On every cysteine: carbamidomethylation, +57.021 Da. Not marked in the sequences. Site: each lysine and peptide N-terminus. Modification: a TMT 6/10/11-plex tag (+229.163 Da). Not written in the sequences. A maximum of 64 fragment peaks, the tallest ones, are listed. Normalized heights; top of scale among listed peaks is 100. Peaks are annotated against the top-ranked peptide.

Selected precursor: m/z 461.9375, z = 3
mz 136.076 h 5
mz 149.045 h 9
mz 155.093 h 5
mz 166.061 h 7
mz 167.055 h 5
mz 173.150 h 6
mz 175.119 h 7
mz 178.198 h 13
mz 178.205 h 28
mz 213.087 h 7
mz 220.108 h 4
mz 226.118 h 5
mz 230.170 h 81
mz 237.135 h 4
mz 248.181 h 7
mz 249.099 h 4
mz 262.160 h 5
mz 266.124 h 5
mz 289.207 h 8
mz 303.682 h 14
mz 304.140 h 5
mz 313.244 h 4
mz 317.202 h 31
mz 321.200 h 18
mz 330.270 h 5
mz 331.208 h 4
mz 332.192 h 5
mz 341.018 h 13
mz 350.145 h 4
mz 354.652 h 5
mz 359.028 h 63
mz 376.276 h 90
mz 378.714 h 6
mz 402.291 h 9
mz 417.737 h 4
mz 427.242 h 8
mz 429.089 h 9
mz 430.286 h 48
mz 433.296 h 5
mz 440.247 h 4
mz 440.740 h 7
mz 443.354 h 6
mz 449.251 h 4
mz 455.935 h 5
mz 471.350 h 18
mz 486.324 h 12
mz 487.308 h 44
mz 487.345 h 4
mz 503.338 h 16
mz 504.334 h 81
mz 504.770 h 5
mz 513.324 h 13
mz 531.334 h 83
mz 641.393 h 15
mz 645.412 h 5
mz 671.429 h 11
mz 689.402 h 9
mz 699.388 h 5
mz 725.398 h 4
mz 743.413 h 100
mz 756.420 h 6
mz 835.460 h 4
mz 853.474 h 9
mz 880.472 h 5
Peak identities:
mz,ion
376.276,y1
504.334,y2
641.393,y3
321.200,y3(2+)
756.420,y4
378.714,y4(2+)
853.474,y5
427.242,y5(2+)
317.202,b1
430.286,b2
531.334,b3
743.413,b5
880.472,b6
440.740,b6(2+)
504.770,b7(2+)
486.324,y2-H2O
487.308,y2-NH3
513.324,b3-H2O
725.398,b5-H2O
289.207,a1
402.291,a2
503.338,a3
455.935,precursor-H2O(3+)
213.087,internal PN(deam)
266.124,internal HQ
350.145,internal PN(deam)H
230.170,cleaved tag
Putative IDs:
  SLTPN(deam)HQK, probability 0.99
Monoisotopic mass: 1382.7924 Da; Error: -1.2 ppm; From protein: Caveolae-associated protein 2 (Cavin2, Q63918); Location: 274-281; Precursor neutral mass: 1382.791 Da; Residues whose order the peaks leave open: none

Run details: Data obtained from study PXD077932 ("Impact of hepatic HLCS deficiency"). The sample originates from Mus musculus. Sample conditions: run type: fraction series; material: liver; genotype: Hlcs floxed; time: 24 h fasted; tmt mix: eGFP-injected control and iCre-injected Hlcs liver knockout; fraction: 3. Proteins were digested with trypsin. Instrument = Orbitrap Fusion Lumos; fragmentation = HCD.